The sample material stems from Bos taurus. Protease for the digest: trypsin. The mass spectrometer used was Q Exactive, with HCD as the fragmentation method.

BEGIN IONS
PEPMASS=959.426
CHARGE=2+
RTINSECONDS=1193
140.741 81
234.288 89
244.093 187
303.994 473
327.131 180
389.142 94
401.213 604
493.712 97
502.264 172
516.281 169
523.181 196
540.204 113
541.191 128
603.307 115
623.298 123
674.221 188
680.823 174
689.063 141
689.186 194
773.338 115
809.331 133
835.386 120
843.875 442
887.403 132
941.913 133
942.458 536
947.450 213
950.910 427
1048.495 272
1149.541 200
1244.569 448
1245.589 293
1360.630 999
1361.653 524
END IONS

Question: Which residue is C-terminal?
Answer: Residue: arginine (R).

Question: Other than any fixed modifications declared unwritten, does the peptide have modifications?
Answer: No, nothing to report.

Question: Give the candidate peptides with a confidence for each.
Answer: GSSPDNPNTTESQTTPER, 99%

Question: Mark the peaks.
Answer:
| m/z | ion |
|---|---|
| 401.213 | y3 |
| 502.264 | y4 |
| 603.307 | y5 |
| 947.450 | y8 |
| 1048.495 | y9 |
| 1149.541 | y10 |
| 1360.630 | y12 |
| 680.823 | y12(2+) |
| 843.875 | y15(2+) |
| 887.403 | y16(2+) |
| 1245.589 | y11-18 |
| 623.298 | y11-18(2+) |
| 540.204 | b6-18 |
| 541.191 | b6-17 |
| 950.910 | p-17(2+) |
| 327.131 | int PDN |